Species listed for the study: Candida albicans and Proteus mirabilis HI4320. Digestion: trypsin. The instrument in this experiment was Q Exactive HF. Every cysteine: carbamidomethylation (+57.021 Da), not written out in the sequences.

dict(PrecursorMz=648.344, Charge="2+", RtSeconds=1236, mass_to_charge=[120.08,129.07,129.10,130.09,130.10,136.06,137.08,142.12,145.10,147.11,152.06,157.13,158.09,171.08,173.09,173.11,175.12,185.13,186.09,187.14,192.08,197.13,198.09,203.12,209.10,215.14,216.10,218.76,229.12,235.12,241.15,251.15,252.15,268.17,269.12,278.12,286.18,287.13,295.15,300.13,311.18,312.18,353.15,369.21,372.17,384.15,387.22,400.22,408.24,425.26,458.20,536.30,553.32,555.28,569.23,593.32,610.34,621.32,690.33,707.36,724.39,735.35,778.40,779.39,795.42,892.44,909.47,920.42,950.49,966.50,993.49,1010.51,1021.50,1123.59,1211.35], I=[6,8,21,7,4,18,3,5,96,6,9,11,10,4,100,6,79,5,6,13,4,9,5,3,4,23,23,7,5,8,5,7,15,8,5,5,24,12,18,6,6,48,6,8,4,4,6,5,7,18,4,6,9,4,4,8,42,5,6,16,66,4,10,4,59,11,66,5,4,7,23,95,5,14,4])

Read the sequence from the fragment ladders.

Since the precursor at m/z 648.344 has charge 2+, its neutral mass is 1294.673 Da.

For the y series, read from the C-terminus and start from water plus a proton (19.018):
y1 175.12: +156.10 = R
y2 312.18: +137.06 = H
y3 425.26: +113.08 = L/I
y4 553.32: +128.06 = Q
y5 610.34: +57.02 = G
y6 724.39: +114.05 = N
y7 795.42: +71.03 = A
y8 909.47: +114.05 = N
y9 1010.51: +101.04 = T
y10 1123.59: +113.08 = L/I
What remains between the final y ion and the whole peptide (MH+)? 172.09 = tentatively A + T, order unknown

In the b series, reading runs from the N-terminus and begins at a proton (1.007):
b2 173.09: +172.08 = tentatively A + T, order unknown
b3 286.18: +113.09 = L/I
b4 387.22: +101.04 = T

What the steps support is (172.08 Da)LTNANGQLHR; they leave the rest open. Each L may be isoleucine.

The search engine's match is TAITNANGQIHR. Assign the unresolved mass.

The gap of 172.08 is TA, calculated 172.085.
Its calculated mass is 1294.674 Da, and the precursor gives 1294.673.

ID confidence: near certain
Peak annotations:
- b2, 173.09
- a2, 145.10
- y9, 1010.51
- y1, 175.12
- y8, 909.47
- y6, 724.39
- y7, 795.42
- y2, 312.18
- y5, 610.34
- b3, 286.18
- internal IT, 215.14
- internal TN, 216.10
- y9-NH3, 993.49
- y2-NH3, 295.15
- y3, 425.26
- y6-NH3, 707.36
- y10, 1123.59
- internal IT-CO, 187.14
- internal TNA, 287.13
- internal AI-CO, 157.13
- y8-NH3, 892.44
- y1-NH3, 158.09
- y7-NH3, 778.40
- internal IT-H2O, 197.13
- y4, 553.32
- b3-H2O, 268.17
- b4-H2O, 369.21
- y5-NH3, 593.32
- y3-NH3, 408.24
- internal IH, 251.15
- b10-H2O, 966.50
- internal NA, 186.09
- b4, 387.22
- y4-NH3, 536.30
- internal NAN, 300.13
- internal AI, 185.13
- internal AITN, 400.22
- internal TN-H2O, 198.09
- internal TNA-H2O, 269.12
- b6-NH3, 555.28